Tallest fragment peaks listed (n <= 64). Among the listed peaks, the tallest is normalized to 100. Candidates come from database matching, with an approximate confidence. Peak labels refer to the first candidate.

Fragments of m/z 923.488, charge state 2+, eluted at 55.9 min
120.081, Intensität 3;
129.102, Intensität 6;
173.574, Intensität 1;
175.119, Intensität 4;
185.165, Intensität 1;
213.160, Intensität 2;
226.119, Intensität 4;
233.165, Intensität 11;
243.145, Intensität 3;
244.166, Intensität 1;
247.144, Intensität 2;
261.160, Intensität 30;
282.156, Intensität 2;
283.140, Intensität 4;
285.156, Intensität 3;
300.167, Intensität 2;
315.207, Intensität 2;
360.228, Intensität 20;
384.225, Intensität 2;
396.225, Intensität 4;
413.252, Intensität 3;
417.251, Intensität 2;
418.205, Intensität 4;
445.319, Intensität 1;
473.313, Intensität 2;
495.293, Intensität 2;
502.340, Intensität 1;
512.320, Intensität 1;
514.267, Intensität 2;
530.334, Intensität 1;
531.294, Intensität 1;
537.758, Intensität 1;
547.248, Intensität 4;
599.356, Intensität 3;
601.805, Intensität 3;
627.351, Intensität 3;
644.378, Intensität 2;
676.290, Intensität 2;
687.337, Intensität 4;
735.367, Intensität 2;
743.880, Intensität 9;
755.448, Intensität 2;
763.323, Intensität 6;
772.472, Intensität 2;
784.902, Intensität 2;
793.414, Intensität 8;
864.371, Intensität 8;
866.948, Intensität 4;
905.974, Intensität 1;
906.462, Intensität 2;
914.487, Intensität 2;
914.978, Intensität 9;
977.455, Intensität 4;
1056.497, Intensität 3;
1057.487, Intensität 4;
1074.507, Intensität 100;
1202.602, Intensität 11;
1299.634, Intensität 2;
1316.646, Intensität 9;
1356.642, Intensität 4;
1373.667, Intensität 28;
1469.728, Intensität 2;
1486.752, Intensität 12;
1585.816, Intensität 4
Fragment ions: y1 +R at 175.119 | y3 +NE at 418.205 | y4 +E at 547.248 | y5 +E at 676.290 | y6 +S at 763.323 | y7 +T at 864.371 | y8 +L at 977.455 | y9 +P at 1074.507 | y9^2+ at 537.758 | y10 +K at 1202.602 | y10^2+ at 601.805 | y11 +N at 1316.646 | y12 +G at 1373.667 | y12^2+ at 687.337 | y13 +L at 1486.752 | y13^2+ at 743.880 | y14 +V at 1585.816 | y14^2+ at 793.414 | y15^2+ +F at 866.948 | b2 +IF at 261.160 | b3 +V at 360.228 | b4 +L at 473.313 | b5 +G at 530.334 | b6 +N at 644.378 | b7 +K at 772.472 | y9-H2O at 1056.497 | y9-NH3 at 1057.487 | y12-NH3 at 1356.642 | y13-NH3 at 1469.728 | y13-NH3^2+ at 735.367 | y14-NH3^2+ at 784.902 | b5-H2O at 512.320 | b6-NH3 at 627.351 | b7-NH3 at 755.448 | a2 at 233.165 | a4 at 445.319 | a5 at 502.340 | precursor-H2O^2+ at 914.487 | precursor-NH3^2+ at 914.978 | int. VL-CO at 185.165 | int. VL at 213.160 | int. NK at 243.145 | int. FV at 247.144 | int. LGN at 285.156 | int. GNK at 300.167 | int. VLGN at 384.225 | int. LGNK at 413.252 | int. FVLG at 417.251 | imm F at 120.081
Peptide call: IFVLGNKPLTSEENER 0.99
Modifications: none; Chemical formula: C81H132N22O27; Bonds covered: 14 of 15; Observed mass: 1844.961 Da; Peptide ends: one end was not made by the enzyme

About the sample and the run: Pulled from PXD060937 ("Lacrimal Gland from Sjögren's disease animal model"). This sample is of Mus musculus origin. The sample: material: lacrimal gland; strain: BALB/c; health: healthy control; time: 38 weeks of age; extract: urea lysate, S-Trap tryptic digest. Enzyme used for proteolysis: trypsin. The fragmentation method was HCD, and the measurements were made on Orbitrap Fusion ETD.